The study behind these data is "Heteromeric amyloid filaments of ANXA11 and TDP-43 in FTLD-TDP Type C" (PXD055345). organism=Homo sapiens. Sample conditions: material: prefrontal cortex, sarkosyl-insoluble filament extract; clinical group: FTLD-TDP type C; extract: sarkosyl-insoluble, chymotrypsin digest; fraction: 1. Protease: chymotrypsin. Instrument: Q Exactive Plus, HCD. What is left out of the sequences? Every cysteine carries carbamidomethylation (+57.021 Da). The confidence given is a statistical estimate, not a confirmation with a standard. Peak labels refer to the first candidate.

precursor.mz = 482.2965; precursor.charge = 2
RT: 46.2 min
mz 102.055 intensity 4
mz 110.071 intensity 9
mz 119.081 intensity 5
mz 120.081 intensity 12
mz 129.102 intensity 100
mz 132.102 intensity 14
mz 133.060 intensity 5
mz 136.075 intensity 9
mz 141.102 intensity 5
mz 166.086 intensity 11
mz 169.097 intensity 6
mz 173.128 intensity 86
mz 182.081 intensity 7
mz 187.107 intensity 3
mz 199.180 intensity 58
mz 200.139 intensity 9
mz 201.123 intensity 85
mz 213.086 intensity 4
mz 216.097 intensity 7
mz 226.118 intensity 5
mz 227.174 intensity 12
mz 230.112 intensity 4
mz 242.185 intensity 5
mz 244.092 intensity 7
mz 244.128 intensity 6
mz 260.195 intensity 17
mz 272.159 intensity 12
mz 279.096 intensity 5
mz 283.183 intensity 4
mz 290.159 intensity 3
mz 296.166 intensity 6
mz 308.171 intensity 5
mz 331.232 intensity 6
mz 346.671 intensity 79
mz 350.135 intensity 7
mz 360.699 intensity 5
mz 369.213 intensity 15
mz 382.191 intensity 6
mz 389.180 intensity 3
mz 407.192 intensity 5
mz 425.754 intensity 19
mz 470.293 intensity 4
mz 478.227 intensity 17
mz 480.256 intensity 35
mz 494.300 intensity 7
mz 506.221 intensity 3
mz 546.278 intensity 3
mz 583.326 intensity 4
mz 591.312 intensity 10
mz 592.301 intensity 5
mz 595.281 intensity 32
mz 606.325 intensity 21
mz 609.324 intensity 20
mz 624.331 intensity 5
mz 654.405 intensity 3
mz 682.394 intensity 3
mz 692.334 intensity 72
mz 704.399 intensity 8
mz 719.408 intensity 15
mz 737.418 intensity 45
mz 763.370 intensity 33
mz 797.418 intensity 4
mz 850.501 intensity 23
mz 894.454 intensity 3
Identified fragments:
y1	132.102
y2	260.195
y3	331.232
y4	494.300
y5	609.324
y6	737.418
y6++	369.213
y7	850.501
y7++	425.754
b2	227.174
b4	470.293
b6	704.399
y2-H2O	242.185
y5-H2O	591.312
y5-NH3	592.301
y6-H2O	719.408
y6-NH3++	360.699
a2	199.180
int(DYA)	350.135
int(KDY)	407.192
int(KDYA)	478.227
imm(Y)	136.075
Peptide call: ILKDYAKL, probability 0.98
Modifications: none | Molecular formula: C46H78N10O12 | Error: -1.7 ppm | Intensity explained: 31% | Precursor neutral mass: 962.578 Da | Order not fixed by the main ion series: none